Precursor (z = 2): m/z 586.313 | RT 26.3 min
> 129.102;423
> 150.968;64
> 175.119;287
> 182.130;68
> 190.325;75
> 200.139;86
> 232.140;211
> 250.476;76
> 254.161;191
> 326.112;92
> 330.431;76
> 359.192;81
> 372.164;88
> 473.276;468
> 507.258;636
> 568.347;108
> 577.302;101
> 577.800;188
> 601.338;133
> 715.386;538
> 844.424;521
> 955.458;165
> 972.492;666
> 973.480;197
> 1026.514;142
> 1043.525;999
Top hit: KAQENQQIGR, confident, 99%
Mods: none
Backbone bonds with an ion: 8 of 9
Species: Homo sapiens
Neutral mass: 1170.611 Da
Order not shown by the fragments: Q7-I8
Annotated peaks: [(175.119, "y1"), (182.130, "b2-H2O"), (200.139, "b2"), (232.140, "y2"), (473.276, "y4"), (577.302, "precursor-H2O^2"), (577.800, "precursor-NH3^2"), (601.338, "y5"), (715.386, "y6"), (844.424, "y7"), (955.458, "y8-NH3"), (972.492, "y8"), (1026.514, "y9-NH3"), (1043.525, "y9")]

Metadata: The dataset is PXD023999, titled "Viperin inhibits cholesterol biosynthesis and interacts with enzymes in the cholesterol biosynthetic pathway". The biological material was derived from Homo sapiens. Sample conditions: strain: HEK293T; material: cells; genotype: 3x-FLAG-viperin overexpression; treatment: anti-FLAG pull-down; extract: anti-FLAG immunoprecipitation. The enzyme used for digestion was trypsin. Spectra were acquired by HCD fragmentation; the instrument was Orbitrap Fusion.